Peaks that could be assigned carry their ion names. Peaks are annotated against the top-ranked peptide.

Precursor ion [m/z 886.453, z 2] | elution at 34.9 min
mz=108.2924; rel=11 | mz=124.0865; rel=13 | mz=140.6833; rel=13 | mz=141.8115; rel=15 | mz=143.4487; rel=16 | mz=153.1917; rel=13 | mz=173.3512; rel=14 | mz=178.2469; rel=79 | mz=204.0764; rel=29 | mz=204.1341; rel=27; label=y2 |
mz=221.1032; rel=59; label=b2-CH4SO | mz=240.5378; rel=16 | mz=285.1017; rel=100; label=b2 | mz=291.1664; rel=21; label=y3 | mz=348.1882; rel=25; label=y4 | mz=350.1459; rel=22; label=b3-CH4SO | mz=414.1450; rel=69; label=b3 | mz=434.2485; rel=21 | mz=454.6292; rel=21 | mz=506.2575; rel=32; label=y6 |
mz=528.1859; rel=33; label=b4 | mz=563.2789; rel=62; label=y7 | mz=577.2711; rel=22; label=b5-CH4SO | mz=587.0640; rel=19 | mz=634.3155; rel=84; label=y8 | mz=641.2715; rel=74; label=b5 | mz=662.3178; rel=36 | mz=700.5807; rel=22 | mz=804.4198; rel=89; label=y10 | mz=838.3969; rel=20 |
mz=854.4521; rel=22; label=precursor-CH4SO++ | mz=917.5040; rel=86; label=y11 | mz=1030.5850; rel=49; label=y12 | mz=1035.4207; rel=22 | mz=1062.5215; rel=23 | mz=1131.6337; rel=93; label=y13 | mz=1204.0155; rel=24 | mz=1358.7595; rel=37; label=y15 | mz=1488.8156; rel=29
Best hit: M[Oxidation]HENITIIGIAGGTGSGK
Conf.: 99%
Molecular formula: C74H126N22O26S; Intensity explained: 69%; Cleavages seen: 13 of 17; Residues the ladder does not order: M1-H2, G9-I10, G13-T14, G17-K18

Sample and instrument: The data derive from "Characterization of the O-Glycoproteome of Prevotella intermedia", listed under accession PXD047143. The sample was taken from Prevotella intermedia ATCC 25611 = DSM 20706. The sample: strain: ATCC 25611. Proteins were proteolysed with trypsin. Spectrometer: Orbitrap Fusion Lumos.